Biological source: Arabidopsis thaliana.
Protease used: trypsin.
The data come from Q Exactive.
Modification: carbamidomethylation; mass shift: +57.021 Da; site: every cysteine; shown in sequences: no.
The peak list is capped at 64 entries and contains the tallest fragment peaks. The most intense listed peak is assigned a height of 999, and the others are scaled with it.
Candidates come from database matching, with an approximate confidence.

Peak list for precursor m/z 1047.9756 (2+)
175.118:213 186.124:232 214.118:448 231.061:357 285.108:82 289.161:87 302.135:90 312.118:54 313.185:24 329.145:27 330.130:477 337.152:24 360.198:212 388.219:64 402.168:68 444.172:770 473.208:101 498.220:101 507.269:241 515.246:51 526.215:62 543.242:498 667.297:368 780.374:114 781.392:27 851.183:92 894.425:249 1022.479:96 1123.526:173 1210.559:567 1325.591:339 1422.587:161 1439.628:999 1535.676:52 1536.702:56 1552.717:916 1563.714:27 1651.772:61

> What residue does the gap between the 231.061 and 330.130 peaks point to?
The gap amounts to 99.069; the matching residue is valine (V) at residue mass 99.068.

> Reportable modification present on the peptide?
No modifications to list.

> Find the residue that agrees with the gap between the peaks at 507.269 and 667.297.
The peaks are 160.028 apart, matching cysteine (C) with carbamidomethylation with residue mass 160.031.

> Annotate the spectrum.
- 175.12: y1 +R
- 289.16: y2 +N
- 360.20: y3 +A
- 507.27: y4 +F
- 667.30: y5 +C
- 780.37: y6 +L
- 894.43: y7 +N
- 1022.48: y8 +Q
- 1123.53: y9 +T
- 1210.56: y10 +S
- 1325.59: y11 +D
- 1439.63: y12 +N
- 1552.72: y13 +I
- 1651.77: y14 +V
- 231.06: b2 +DD
- 330.13: b3 +V
- 444.17: b4 +N
- 543.24: b5 +V
- 1535.68: y13-NH3
- 312.12: b3-H2O
- 526.22: b5-NH3
- 302.14: a3
- 515.25: a5
- 186.12: int VN-CO
- 214.12: int VN
- 313.19: int VNV
- 329.15: int DVN

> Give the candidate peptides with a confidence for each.
DDVNVINDSTQNLCFANR
Certainty: 99%
Runners-up: nothing close